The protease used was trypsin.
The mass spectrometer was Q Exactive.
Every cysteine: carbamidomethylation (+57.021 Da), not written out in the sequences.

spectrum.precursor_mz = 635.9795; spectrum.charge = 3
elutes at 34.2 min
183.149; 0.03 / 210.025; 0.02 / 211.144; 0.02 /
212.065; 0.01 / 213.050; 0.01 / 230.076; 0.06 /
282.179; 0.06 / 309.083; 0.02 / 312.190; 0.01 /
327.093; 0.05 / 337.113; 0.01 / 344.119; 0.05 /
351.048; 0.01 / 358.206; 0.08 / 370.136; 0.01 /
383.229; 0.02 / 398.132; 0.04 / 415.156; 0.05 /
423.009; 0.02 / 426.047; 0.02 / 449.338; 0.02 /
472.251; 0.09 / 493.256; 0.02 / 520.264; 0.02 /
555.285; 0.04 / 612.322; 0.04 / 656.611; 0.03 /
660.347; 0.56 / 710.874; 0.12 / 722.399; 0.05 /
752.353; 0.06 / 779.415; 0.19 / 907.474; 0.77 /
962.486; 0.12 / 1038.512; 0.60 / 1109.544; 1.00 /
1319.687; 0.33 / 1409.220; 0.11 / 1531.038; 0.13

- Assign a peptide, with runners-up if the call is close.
    DNNAATPLAMGAGHINPNK (very strong)

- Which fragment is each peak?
  internal PL-CO	183.15
internal PL	211.14
b2-H2O	212.07
b2-NH3	213.05
b2	230.08
internal PLA	282.18
internal TPL	312.19
b3-NH3	327.09
b3	344.12
y3	358.21
internal ATPL	383.23
b4-NH3	398.13
b4	415.16
y4	472.25
y11++	555.29
y13++	660.35
y14++	710.87
y6	722.40
y7	779.42
y9	907.47
y10	1038.51
y11	1109.54
y13	1319.69

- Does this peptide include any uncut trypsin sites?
  It has none.

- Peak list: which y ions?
  y3, y4, y6, y7, y9, y10, y11, y13 and y14.